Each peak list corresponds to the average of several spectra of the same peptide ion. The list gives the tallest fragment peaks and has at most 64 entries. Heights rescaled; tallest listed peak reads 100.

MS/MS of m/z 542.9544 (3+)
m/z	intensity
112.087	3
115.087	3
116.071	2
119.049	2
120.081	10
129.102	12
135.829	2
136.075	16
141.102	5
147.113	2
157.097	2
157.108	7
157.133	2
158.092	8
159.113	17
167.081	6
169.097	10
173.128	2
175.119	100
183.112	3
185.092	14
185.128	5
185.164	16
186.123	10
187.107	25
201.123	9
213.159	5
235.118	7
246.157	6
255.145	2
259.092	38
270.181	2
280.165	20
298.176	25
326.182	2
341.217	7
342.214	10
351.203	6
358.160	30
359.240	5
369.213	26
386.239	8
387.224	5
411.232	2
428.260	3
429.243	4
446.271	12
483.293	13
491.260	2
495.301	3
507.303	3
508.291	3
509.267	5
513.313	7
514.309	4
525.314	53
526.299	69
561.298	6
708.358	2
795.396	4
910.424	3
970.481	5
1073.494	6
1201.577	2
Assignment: LVNVKYDSFDSALR (prob. 99%)
PTMs: none
Molecular formula: C73H115N19O23
Theoretical neutral mass: 1625.8413 Da
Cleavages seen: 10 of 13
Species: Escherichia coli
Marked peaks: 175.119 [y1]; 359.240 [y3]; 446.271 [y4]; 561.298 [y5]; 708.358 [y6]; 795.396 [y7]; 910.424 [y8]; 1073.494 [y9]; 1201.577 [y10]; 213.159 [b2]; 157.108 [y1-H2O]; 158.092 [y1-NH3]; 342.214 [y3-NH3]; 428.260 [y4-H2O]; 429.243 [y4-NH3]; 185.164 [a2]; 112.087 [Imm-R-NH3]; 120.081 [Imm-F]; 136.075 [Imm-Y]

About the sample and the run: In terms of species, the sample is from Escherichia coli. The fragmentation method was HCD.